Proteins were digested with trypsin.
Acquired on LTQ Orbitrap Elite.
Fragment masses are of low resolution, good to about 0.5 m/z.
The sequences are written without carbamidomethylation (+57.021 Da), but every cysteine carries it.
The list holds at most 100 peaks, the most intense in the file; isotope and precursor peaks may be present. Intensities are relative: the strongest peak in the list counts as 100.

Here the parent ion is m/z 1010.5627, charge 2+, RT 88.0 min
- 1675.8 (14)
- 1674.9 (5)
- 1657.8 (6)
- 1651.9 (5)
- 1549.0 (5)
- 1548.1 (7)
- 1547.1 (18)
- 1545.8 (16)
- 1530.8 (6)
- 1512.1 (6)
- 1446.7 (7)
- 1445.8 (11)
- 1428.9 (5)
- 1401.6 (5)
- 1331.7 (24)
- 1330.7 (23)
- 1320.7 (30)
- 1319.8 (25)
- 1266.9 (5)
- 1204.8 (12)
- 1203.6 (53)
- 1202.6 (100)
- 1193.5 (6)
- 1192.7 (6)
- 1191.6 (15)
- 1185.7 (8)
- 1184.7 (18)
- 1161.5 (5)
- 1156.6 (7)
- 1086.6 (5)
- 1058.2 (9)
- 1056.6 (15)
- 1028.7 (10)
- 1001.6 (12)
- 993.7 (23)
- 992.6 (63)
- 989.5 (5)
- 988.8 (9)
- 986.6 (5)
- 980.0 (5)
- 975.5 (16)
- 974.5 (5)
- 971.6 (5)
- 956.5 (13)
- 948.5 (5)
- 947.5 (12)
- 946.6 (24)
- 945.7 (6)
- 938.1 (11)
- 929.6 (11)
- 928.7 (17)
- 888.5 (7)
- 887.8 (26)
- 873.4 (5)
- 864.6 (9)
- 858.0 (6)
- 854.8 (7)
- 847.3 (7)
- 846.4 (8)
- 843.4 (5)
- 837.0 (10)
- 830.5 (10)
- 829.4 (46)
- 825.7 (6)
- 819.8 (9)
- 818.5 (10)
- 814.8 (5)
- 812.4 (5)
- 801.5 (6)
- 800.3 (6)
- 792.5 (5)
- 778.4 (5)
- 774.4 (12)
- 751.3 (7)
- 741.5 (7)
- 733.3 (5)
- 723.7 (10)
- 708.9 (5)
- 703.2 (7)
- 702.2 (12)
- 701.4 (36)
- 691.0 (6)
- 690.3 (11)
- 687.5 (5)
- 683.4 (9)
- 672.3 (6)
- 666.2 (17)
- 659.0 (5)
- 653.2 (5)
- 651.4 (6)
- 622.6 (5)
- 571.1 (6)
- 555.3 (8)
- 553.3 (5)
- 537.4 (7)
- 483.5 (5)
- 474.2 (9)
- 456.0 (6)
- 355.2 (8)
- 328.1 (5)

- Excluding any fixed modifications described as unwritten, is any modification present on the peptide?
  No modifications to list.

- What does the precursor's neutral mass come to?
  Computed: 2019.111 Da. Method: (m/z − 1.00728) × 2.

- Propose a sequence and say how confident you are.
  * VFVQTDKPIYKPEQTVK, high

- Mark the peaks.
  328.1 b3-H2O, 474.2 b4, 553.3 y9^2+, 666.2 y11^2+, 672.3 b6-H2O, 683.4 y6-H2O, 690.3 b6, 701.4 y6, 702.2 y6 iso1, 723.7 y12^2+, 800.3 b7-H2O, 812.4 y7-NH3, 818.5 b7, 829.4 y7, 830.5 y7 iso1, 887.8 y15^2+ or b15^2+, 974.5 y8-H2O, 975.5 y8-NH3, 992.6 y8, 993.7 y8 iso1, 1001.6 prec-H2O^2+, 1028.7 b9, 1184.7 y10-H2O, 1185.7 y10-H2O iso1, 1191.6 b10, 1192.7 b10 iso1, 1202.6 y10, 1203.6 y10 iso1, 1319.8 b11, 1330.7 y11, 1331.7 y11 iso1, 1428.9 y12-NH3, 1445.8 y12, 1446.7 y12 iso1, 1545.8 b13, 1657.8 y14-NH3, 1674.9 y14

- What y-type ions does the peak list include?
  y6, y7, y8, y9, y10, y11, y12 and y14.

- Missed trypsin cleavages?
  No site was missed.

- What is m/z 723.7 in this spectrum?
  m/z 723.7, ion y12^2+, the last 12 residues (DKPIYKPEQTVK), charge 2+.